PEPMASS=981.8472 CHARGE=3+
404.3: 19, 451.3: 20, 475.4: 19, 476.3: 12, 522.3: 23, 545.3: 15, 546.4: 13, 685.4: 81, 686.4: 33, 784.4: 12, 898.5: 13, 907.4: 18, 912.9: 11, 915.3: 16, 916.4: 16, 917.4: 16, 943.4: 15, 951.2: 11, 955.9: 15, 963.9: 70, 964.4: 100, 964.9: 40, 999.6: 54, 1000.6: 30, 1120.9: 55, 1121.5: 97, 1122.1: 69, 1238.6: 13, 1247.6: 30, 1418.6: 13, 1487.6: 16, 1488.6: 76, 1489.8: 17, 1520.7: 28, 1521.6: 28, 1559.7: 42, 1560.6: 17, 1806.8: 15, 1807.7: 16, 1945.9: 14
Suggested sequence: [+304.2071]-NTSNGENVGGDGNPITIGGTVYAK[+304.2071] - 0.90
Modified residues: a TMTpro tag on the N-terminus and a TMTpro tag on K24
Formula: C113[13C]14H205N31[15N]4O44
Calculated mass: 2942.5231 Da
Error: -1.1 ppm
Intensity explained: 41%
Source protein: Alpha-galactosidase (KY5_0888, A0A291Q335)
Organism: Streptomyces formicae
Precursor neutral mass: 2942.520 Da
Residues whose order the peaks leave open: N1-V8, G9-N13, P14-I17, G18-T20
Peak annotations: y3 685.4, b17-H2O++ 963.9, b21-H2O++ 1120.9, y7 999.6, y3 isotope 686.4, y7 isotope 1000.6, b23++ 1247.6, b13 1520.7, b13 isotope 1521.6, y2 522.3, y1 451.3, b6 or b16-H2O++ 907.4, b23-H2O++ or b23-NH3++ 1238.6, y4 784.4, y16++ 912.9

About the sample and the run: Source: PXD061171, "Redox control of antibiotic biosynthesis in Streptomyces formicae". The sample under study is from Streptomyces formicae. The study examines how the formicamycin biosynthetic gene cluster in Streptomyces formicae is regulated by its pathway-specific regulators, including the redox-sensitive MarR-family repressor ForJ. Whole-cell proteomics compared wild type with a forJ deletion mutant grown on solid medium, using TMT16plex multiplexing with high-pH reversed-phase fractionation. Conditions of this sample: material: whole-cell biomass; medium: SFM agar; time: 5 days growth. The peptides result from digestion with trypsin. Instrument = Orbitrap Eclipse; fragmentation = CID. MS2 resolution: low (0.5 m/z tolerance).